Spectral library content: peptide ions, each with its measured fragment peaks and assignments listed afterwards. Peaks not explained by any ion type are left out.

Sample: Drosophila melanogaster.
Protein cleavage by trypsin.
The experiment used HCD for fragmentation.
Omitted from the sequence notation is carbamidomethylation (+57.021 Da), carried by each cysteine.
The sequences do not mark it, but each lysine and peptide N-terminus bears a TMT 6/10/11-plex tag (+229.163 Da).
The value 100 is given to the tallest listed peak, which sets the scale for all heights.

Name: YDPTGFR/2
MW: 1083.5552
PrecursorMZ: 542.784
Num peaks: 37
112.087 8 immonium R-NH3
120.081 58 immonium F
136.076 8 immonium Y
158.093 28 y1-NH3
171.113 10 int(PT-CO)
175.119 40 y1
177.102 21 int(GF-CO)
181.097 6 int(PT-H2O)
185.092 3 int(DP-CO)
199.108 10 int(PT)
205.097 9 int(GF)
213.087 3 int(DP)
230.170 53 intact tag
238.119 15 int(PTG-H2O)
256.129 10 int(PTG)
288.134 3 int(TGF-H2O)
305.161 14 y2-NH3
306.145 3 int(TGF)
314.135 2 int(DPT)
322.187 5 y2
362.182 13 y3-NH3
365.238 14 a1
379.209 7 y3
393.233 18 b1
403.197 7 int(PTGF)
463.230 6 y4-NH3
480.256 5 y4
508.261 78 b2
559.298 7 y5-H2O
560.282 15 y5-NH3
577.309 100 y5
605.314 4 b3
678.367 4 a4
688.352 2 b4-H2O
706.362 4 b4
735.387 3 a5
763.383 5 b5
Reliability: 0.99

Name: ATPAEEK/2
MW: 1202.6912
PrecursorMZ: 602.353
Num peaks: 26
141.102 5 int(PA-CO)
169.097 5 int(PA)
230.170 100 intact tag
273.213 23 a1
298.140 5 int(PAE)
301.208 43 b1
374.261 23 a2
376.277 35 y1
384.245 4 b2-H2O
401.729 4 y5++
402.256 43 b2
427.183 4 int(PAEE)
487.308 5 y2-H2O
505.320 19 y2
542.350 4 a4
570.346 9 b4
593.348 9 parent-H2O++
616.352 4 y3-H2O
634.362 16 y3
671.393 5 a5
699.389 11 b5
705.399 11 y4
800.441 3 a6
802.453 69 y5
828.433 8 b6
903.502 20 y6
Reliability: 0.99

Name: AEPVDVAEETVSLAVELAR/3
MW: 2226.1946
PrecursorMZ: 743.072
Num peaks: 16
102.055 8 immonium E
175.119 26 y1
229.130 9 y2-NH3
230.170 47 intact tag
272.161 12 int(SLA)
273.213 11 a1
301.208 18 b1
312.155 13 int(PVD)
359.240 15 y3
402.255 14 a2
430.250 37 b2
527.303 13 b3
626.372 9 b4
741.398 100 b5
840.468 12 b6
858.506 22 y8
Reliability: 0.99

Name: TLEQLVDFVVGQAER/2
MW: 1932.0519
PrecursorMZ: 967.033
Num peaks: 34
101.071 20 immonium Q
102.055 10 immonium E
112.087 9 immonium R-NH3
120.081 57 immonium F
158.092 28 y1-NH3
175.119 81 y1
186.087 23 int(GQ)
215.103 10 int(VD)
215.139 12 int(LE-CO)
219.149 12 int(FV-CO)
230.171 100 intact tag
240.098 17 int(EQ-H2O)
243.134 14 int(LE)
247.144 16 int(FV)
257.124 10 int(GQA)
258.109 21 int(EQ)
287.135 9 y2-NH3
303.223 48 a1
331.218 96 b1
353.182 11 int(LEQ-H2O)
358.172 13 y3-NH3
362.171 19 int(VDF)
371.192 15 int(LEQ)
416.307 26 a2
444.302 34 b2
545.350 20 a3
560.279 15 y5
573.345 49 b3
673.407 16 a4
701.404 50 b4
786.492 12 a5
814.488 18 b5
905.484 37 y8
1028.582 18 b7
Reliability: 0.99

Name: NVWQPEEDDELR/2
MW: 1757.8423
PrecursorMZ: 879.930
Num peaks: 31
101.071 11 immonium Q
102.055 7 immonium E
112.087 11 immonium R-NH3
158.093 25 y1-NH3
159.092 20 immonium W
175.119 82 y1
199.108 17 int(PE-CO)
209.092 11 int(PE-H2O)
227.103 28 int(PE)
230.170 90 intact tag
231.061 7 int(DD)
245.077 19 int(ED)
271.177 19 y2-NH3
288.203 62 y2
315.145 6 int(WQ)
316.218 48 a1
342.093 15 int(EDD-H2O)
344.213 100 b1
356.145 9 int(PEE)
360.104 11 int(EDD)
400.219 7 y3-NH3
415.286 50 a2
417.246 31 y3
443.281 63 b2
532.272 23 y4
586.199 13 int(PEEDD)
601.366 10 a3
629.362 26 b3
647.299 18 y5
757.418 19 b4
1002.436 16 y8
Reliability: 0.99

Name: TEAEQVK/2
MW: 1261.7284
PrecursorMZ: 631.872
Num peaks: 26
230.114 4 int(EQ-CO)
230.170 100 intact tag
240.098 4 int(EQ-H2O)
258.109 8 int(EQ)
303.223 9 a1
329.146 4 int(AEQ)
331.218 17 b1
376.276 47 y1
432.267 9 a2
460.261 31 b2
475.345 19 y2
503.304 6 a3
531.298 18 b3
586.377 6 y3-NH3
603.404 20 y3
622.867 6 parent-H2O++
623.359 4 parent-NH3++
660.341 32 b4
714.438 4 y4-H2O
732.447 12 y4
760.404 13 a5
788.400 46 b5
803.484 18 y5
859.472 5 a6
887.469 20 b6
932.528 12 y6
Reliability: 0.99